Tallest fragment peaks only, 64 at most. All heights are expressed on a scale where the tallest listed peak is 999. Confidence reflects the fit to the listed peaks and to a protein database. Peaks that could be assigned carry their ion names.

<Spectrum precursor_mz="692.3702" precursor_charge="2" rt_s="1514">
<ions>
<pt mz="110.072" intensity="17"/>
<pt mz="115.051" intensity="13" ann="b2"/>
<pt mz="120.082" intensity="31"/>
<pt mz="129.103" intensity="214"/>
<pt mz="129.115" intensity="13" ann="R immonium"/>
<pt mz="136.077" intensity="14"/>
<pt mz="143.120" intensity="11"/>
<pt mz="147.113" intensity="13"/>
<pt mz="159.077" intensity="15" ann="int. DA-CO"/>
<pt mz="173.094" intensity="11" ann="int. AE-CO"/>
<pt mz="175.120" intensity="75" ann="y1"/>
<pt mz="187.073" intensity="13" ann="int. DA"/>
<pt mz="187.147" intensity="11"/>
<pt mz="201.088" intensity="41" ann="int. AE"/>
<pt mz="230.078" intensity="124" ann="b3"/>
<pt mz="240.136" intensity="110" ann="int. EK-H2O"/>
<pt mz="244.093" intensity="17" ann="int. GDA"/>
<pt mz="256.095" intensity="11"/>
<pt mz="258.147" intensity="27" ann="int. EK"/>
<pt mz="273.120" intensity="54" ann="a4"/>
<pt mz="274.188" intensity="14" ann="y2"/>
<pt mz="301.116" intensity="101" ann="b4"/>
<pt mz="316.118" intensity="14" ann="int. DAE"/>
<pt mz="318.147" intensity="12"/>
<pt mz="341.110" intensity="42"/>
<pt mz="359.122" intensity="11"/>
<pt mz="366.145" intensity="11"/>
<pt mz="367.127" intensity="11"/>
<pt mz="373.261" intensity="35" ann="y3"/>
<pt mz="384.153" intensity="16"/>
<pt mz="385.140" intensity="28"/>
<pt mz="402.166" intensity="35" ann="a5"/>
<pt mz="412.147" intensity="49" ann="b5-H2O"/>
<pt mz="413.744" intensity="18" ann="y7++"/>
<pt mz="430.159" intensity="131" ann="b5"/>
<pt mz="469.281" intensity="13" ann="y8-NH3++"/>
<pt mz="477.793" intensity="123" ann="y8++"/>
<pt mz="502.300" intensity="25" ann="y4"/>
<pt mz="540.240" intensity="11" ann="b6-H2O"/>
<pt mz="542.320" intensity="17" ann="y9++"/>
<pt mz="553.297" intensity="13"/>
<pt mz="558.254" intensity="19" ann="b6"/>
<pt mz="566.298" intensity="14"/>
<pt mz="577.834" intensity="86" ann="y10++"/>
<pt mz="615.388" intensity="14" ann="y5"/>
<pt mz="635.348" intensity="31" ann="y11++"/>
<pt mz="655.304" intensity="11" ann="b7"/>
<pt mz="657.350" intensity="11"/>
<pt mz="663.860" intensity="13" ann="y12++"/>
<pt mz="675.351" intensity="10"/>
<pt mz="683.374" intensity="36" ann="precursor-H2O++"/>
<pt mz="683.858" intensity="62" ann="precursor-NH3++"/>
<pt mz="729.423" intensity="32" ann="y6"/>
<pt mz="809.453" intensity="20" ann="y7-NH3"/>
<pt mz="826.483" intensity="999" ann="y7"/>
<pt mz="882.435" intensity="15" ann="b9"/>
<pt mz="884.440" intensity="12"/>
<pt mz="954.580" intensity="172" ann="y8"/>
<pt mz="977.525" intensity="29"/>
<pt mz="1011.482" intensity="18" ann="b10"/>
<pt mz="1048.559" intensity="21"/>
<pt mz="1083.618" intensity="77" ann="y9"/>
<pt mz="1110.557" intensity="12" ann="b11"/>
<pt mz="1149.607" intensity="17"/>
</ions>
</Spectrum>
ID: GGDAEKPNIEVVR 99%
Calculated mass: 1382.7154 Da; Bond coverage: 12 of 12; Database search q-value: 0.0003; Protein match: dTDP-glucose 4,6-dehydratase (rfbB, A0A4P6HLP5); Neutral mass: 1382.726 Da

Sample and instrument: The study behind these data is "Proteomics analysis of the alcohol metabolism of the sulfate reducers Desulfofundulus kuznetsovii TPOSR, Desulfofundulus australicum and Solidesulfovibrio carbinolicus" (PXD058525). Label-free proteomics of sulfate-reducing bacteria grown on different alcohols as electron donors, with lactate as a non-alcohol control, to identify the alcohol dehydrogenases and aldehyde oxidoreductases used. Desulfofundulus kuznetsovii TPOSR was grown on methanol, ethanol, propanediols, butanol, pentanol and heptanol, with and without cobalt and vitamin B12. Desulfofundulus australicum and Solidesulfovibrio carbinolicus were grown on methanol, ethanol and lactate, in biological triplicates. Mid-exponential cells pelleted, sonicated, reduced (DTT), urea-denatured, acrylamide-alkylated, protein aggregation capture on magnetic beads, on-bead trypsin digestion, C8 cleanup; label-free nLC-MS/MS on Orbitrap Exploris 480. Sample details: material: cells; genotype: wild type; treatment: electron donor: methanol; dose: 20 mM; medium: sulfate basal medium with cobalt and vitamin B12; time: mid-exponential phase. The proteins were cleaved with trypsin. Fragmentation: HCD; instrument: Orbitrap Exploris 480.